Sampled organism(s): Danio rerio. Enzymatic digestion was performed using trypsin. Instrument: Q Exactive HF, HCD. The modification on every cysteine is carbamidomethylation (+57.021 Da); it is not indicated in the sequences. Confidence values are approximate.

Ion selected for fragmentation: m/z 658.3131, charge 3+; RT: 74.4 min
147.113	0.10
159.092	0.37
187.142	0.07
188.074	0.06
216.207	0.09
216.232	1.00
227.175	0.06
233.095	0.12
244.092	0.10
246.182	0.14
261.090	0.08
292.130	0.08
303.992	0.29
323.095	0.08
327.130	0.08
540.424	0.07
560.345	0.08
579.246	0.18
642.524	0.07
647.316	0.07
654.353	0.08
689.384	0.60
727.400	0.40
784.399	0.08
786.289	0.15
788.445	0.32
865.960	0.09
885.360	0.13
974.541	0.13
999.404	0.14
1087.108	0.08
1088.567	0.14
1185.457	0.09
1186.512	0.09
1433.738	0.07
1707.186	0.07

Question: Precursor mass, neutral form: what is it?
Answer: The value is 1971.917 Da, the product of (m/z − 1.00728) and 3.

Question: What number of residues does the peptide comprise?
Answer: The peptide has 16 residues.

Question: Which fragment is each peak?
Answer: 147.113: y1 | 246.182: y2 | 560.345: y5 | 689.384: y6 | 788.445: y7 | 974.541: y8 | 1088.567: y9 | 261.090: b2 | 786.289: b6 | 885.360: b7 | 999.404: b8 | 233.095: a2 | 159.092: imm. W

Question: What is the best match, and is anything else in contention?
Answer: MEQEHMVNWVEQSVVK
Certainty: 0.99